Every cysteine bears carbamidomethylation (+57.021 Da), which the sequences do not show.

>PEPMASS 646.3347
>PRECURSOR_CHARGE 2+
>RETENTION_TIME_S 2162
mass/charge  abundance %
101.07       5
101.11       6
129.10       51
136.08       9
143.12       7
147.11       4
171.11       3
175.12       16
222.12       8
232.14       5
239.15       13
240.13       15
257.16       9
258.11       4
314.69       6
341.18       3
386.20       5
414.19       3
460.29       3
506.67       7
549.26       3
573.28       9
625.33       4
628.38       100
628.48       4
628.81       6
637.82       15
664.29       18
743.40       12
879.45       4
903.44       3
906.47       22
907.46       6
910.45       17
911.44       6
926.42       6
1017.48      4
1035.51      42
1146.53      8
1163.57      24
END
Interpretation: KQEYDPATAIR
Estimated confidence: 0.99
Chemical formula: C56H90N16O19; Mass error: -1.5 ppm; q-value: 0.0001; Observed mass: 1290.655 Da
What each peak is:
ion	m/z
y6	628.38
y9	1035.51
y10	1163.57
y8	906.47
b5	664.29
y1	175.12
precursor-17^2	637.82
b2-17	240.13
b2-18	239.15
y7	743.40
b2	257.16
imm(Y)	136.08
y10-18^2	573.28
y6^2	314.69
a1	101.11
b3	386.20
imm(Q)	101.07
internal QE	258.11
b4	549.26
internal PATA	341.18
y4	460.29

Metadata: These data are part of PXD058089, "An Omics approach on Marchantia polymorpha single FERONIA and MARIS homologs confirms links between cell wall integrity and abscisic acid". The sample was prepared from Marchantia polymorpha. Conditions of this sample: run type: fraction series; material: thallus with rhizoids; pooled conditions: Tak-1, Tak-2, Mpfer-1, Mpmri-1; extract: strong cation exchange fractionation; fraction: SCX fraction 7. The proteins had been digested by trypsin. Mass spectrometer: Q Exactive Plus. Fragmentation method: HCD.